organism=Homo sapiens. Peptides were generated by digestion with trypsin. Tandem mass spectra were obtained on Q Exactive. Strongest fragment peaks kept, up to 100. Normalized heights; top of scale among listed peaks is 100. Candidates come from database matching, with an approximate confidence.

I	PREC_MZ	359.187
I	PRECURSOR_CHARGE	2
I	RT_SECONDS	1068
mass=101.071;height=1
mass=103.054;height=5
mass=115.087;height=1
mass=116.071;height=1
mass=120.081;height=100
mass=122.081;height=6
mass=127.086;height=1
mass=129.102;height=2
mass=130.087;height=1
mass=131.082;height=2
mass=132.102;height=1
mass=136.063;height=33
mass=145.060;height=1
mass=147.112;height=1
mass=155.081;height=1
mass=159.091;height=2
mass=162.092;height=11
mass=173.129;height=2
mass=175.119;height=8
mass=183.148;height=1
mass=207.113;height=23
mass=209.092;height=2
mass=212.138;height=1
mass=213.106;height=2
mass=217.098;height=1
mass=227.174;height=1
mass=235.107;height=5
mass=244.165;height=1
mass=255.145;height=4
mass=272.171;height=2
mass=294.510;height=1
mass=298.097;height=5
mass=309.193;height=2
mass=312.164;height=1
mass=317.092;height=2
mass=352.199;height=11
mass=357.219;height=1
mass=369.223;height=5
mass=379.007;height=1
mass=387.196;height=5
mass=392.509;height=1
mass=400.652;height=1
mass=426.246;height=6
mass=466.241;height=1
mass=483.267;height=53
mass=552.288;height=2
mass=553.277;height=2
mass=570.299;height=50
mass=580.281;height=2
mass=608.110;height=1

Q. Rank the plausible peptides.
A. FSGGPPR
Confidence: firm
Other candidates: none

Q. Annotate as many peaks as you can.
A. 120.081: immonium F, 127.086: internal GP-CO, 145.060: internal SG, 155.081: internal GP, 175.119: y1, 207.113: a2, 217.098: b2-H2O, 235.107: b2, 255.145: y2-NH3, 272.171: y2, 352.199: y3-NH3, 369.223: y3, 426.246: y4, 466.241: y5-NH3, 483.267: y5, 552.288: y6-H2O, 553.277: y6-NH3, 570.299: y6

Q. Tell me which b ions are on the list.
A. b2.

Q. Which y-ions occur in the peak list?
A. y1, y2, y3, y4, y5 and y6.

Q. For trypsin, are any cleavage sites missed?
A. Zero.

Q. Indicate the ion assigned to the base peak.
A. m/z 120.081, ion immonium F, the immonium ion of phenylalanine.